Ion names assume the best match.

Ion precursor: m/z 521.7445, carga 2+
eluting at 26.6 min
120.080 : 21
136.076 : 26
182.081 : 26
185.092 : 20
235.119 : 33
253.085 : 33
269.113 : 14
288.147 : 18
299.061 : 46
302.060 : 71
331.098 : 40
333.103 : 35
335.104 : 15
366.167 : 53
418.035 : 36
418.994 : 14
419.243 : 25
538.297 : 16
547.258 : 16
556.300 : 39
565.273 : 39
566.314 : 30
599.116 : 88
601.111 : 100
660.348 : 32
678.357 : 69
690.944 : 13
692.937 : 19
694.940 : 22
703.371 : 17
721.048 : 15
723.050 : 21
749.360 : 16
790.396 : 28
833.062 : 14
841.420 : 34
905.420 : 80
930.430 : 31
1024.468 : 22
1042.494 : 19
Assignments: [(253.085, "y2"), (905.420, "y8"), (235.119, "b2"), (419.243, "b4"), (556.300, "b5"), (703.371, "b6"), (790.396, "b7"), (841.420, "y8-CH4SO"), (288.147, "b3-H2O"), (120.080, "imm(F)")]
First choice: HPAIHFSSM[Oxidation] - confident, 99%
Modifications: oxidation on M9
Precursor mass error: +4.1 ppm
Bond coverage: 6 of 8
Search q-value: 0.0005
Protein match: Dehydrogenase/reductase SDR family member 12 (DHRS12, A0PJE2)
Protein positions: 219-227
Species: Homo sapiens
Precursor neutral mass: 1041.474 Da
Residues whose order the peaks leave open: A3-I4, S8-M9

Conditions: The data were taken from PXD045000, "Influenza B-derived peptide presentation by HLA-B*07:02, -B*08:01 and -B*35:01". The sample comes from Homo sapiens. Experimental condition: strain: C1R.B*35:01; material: B-lymphoblastoid cells; genotype: transfected with HLA-B*35:01; treatment: uninfected; extract: HLA class I peptides immunopurified with W6/32 antibody; fraction: pool 7. The experiment did not involve protease digestion of the sample. The mass spectrometer was Q Exactive.